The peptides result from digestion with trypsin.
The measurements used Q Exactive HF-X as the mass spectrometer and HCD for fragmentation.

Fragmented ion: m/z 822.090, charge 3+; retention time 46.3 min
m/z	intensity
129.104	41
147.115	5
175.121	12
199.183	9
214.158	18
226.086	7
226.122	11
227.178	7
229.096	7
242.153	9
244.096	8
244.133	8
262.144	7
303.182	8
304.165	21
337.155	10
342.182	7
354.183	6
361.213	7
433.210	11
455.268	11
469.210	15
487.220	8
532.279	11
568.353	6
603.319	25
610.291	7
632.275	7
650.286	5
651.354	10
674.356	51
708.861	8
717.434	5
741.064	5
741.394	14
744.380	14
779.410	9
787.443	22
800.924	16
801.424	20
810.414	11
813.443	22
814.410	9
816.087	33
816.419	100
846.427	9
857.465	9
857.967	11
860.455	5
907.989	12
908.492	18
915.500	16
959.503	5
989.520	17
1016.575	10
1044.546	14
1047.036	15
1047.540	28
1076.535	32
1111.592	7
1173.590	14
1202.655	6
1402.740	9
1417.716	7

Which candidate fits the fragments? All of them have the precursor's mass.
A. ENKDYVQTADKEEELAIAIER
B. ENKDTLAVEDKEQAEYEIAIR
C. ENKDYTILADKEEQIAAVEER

Answer: C, ENKDYTILADKEEQIAAVEER. Per candidate, the matched b and y ions number 8 for A, 5 for B and 20 for C.

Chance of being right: 99%
Annotated peaks:
175.12: y1
199.18: int(IL-CO)
214.16: int(QI-CO)
226.09: b2-H2O
227.18: int(IL)
242.15: int(QI)
244.10: b2
244.13: int(KD)
304.17: y2
354.18: b3-H2O
433.21: y3
469.21: b4-H2O
487.22: b4
532.28: y4
603.32: y5
632.28: b5-H2O
650.29: b5
674.36: y6
708.86: y12^2+
741.06: y19^3+
741.39: y19^3+ isotope
744.38: y13^2+
787.44: y7
800.92: y14^2+
801.42: y14^2+ isotope
816.09: parent-H2O^3+
816.42: parent-NH3^3+
857.47: y15^2+
857.97: y15^2+ isotope
907.99: y16^2+
908.49: y16^2+ isotope
915.50: y8
959.50: b8-H2O
989.52: y17^2+
1044.55: y9
1047.04: y18^2+
1047.54: y18^2+ isotope
1173.59: y10